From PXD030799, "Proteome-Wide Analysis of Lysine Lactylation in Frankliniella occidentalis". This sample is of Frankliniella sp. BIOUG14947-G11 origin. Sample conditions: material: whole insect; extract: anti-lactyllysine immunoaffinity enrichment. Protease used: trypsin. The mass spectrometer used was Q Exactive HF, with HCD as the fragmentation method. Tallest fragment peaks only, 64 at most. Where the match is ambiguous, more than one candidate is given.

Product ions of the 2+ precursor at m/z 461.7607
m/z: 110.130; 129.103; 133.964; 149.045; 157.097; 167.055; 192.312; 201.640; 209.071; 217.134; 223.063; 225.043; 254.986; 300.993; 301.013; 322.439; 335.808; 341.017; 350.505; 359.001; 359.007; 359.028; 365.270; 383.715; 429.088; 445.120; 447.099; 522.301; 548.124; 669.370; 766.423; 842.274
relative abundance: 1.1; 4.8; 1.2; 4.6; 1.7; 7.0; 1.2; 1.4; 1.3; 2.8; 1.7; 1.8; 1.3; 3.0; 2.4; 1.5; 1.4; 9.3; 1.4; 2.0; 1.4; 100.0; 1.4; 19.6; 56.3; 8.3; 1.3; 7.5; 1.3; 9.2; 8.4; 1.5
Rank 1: GVPFK(lac)FR, probability 85%
Molecular formula: C45H67N11O10
Theoretical neutral mass: 921.5072 Da
Precursor error: -0.4 ppm
Bond coverage: 3 of 6
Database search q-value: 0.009
Precursor neutral mass: 921.507 Da
Residues whose order the peaks leave open: G1-V2, K5-R7
Fragment ions: y3+ = 522.301; y4+ = 669.370; y5+ = 766.423; y5++ = 383.715; b2+ = 157.097; a2+ = 129.103